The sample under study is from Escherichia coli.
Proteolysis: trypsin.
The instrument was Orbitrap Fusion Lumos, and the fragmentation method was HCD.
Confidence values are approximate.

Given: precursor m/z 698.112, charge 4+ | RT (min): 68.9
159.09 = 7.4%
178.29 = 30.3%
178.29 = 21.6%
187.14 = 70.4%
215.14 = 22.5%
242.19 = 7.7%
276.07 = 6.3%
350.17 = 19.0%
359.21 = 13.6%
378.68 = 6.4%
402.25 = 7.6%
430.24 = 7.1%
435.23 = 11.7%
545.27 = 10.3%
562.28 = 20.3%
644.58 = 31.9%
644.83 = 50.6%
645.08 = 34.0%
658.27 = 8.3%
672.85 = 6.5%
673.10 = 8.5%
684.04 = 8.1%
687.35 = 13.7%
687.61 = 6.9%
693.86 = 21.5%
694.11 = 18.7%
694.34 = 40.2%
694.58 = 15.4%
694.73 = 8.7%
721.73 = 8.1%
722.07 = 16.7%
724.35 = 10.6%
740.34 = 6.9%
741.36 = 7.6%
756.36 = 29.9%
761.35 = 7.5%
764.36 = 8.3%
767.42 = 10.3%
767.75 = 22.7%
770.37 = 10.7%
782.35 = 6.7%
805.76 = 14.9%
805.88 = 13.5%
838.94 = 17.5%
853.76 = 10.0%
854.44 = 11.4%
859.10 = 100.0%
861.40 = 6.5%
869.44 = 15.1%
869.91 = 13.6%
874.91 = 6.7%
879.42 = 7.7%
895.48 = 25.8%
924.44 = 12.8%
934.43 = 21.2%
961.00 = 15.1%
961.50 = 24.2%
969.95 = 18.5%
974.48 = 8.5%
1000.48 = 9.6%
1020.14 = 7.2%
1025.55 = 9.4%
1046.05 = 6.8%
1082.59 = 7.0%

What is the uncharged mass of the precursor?
Taking the proton mass 1.00728 off the m/z and then multiplying by 4 gives 2788.419 Da.

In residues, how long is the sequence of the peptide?
Number of residues: 24.

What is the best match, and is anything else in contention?
  TIC(+57.02)DHLAVLRPDVWLMIGHC(+57.02)GGLR [firm]

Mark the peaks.
- immonium W, 159.09
- a2, 187.14
- b2, 215.14
- internal-C(+57.02)D, 276.07
- y6(2+), 350.17
- y7(2+), 378.68
- y4, 402.25
- y8(2+), 435.23
- y5, 562.28
- y22(4+), 644.58
- y22(4+) M+1, 644.83
- y22(4+) M+2, 645.08
- y23(4+), 672.85
- y23(4+) M+1, 673.10
- y18(3+), 684.04
- b12-18(2+), 687.35
- precursor-17(4+), 693.86
- precursor-17(4+) M+1, 694.11
- y19(3+), 721.73
- y19(3+) M+1, 722.07
- b6, 740.34
- y7, 756.36
- y20(3+), 767.42
- y20(3+) M+1, 767.75
- y21(3+), 805.76
- b14(2+), 838.94
- y22(3+), 859.10
- y8, 869.44
- b15(2+), 895.48
- b16(2+), 961.00
- b16(2+) M+1, 961.50
- y9, 1000.48
- y18(2+), 1025.55
- b18(2+), 1046.05